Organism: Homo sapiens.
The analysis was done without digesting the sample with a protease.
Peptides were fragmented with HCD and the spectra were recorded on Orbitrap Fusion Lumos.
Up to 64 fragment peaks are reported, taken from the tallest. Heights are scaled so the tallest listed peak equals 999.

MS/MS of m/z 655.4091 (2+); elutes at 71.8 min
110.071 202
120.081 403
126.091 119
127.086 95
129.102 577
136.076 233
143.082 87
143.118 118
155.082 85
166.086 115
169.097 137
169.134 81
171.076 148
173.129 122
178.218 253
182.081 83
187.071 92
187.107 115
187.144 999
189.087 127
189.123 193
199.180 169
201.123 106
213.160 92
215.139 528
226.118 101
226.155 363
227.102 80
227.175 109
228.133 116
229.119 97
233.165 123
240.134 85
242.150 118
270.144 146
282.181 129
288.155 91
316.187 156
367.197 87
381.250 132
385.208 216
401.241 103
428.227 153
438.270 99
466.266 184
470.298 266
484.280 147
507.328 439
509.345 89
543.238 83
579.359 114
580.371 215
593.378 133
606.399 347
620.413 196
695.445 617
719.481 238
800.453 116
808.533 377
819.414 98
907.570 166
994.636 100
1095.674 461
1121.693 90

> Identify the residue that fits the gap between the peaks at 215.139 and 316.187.
For a gap of 101.048, the match is threonine (T), with residue mass 101.048.

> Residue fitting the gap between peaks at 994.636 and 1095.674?
A gap of 101.038 fits threonine (T), residue mass 101.048.

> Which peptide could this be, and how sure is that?
TITSVLPKPALVA
P(correct): 0.99

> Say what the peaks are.
m/z 189.123: y2
m/z 470.298: y5
m/z 695.445: y7
m/z 808.533: y8
m/z 994.636: y10
m/z 1095.674: y11
m/z 215.139: b2
m/z 316.187: b3
m/z 1121.693: b11
m/z 385.208: b4-H2O
m/z 484.280: b5-H2O
m/z 187.144: a2
m/z 270.144: int. TSV-H2O
m/z 282.181: int. PAL
m/z 288.155: int. TSV
m/z 381.250: int. PALV
m/z 401.241: int. ITSV
m/z 507.328: int. PKPAL
m/z 606.399: int. PKPALV

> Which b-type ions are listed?
b2, b3 and b11.

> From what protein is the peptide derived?
Carbamoyl-phosphate synthase [ammonia], mitochondrial (CPS1, P31327), residues 405 to 417.

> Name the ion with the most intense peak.
What appears at m/z 187.144 is a2, namely the first 2 residues (TI), charge 1+, minus CO.

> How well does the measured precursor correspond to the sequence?
Using the theoretical m/z of 655.4081, one obtains an error of +1.5 ppm.